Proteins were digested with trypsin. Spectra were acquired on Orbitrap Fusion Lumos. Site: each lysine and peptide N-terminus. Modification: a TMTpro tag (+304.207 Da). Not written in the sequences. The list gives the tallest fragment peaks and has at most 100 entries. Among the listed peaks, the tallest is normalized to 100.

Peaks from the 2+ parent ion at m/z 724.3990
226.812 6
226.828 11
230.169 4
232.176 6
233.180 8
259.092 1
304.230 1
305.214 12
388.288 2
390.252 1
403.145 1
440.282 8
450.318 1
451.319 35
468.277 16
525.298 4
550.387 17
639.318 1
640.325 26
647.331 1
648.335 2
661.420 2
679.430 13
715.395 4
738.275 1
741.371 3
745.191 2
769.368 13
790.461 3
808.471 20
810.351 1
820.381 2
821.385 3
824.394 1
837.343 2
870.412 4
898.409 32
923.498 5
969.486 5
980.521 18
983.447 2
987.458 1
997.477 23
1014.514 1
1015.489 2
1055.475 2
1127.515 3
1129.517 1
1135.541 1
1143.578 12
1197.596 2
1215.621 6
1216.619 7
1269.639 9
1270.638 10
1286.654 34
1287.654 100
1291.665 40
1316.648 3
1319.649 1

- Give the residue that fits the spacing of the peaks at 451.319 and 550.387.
  The two peaks differ by 99.068; this matches valine (V), residue mass 99.068.

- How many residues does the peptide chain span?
  Residue count: 7.

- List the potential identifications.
  YGDEQ[Deamidated]VK (99%)

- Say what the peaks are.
  451.319	y1
550.387	y2
679.430	y3
808.471	y4
923.498	y5
980.521	y6
468.277	b1
525.298	b2
640.325	b3
769.368	b4
898.409	b5
997.477	b6
661.420	y3-H2O
790.461	y4-H2O
440.282	a1
741.371	a4
870.412	a5
969.486	a6
715.395	precursor-H2O^2
259.092	EQ[Deamidated] internal
305.214	tag ion

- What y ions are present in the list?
  y1, y2, y3, y4, y5 and y6.

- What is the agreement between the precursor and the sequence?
  The m/z should be 724.3999 in theory, so the error is -1.2 ppm.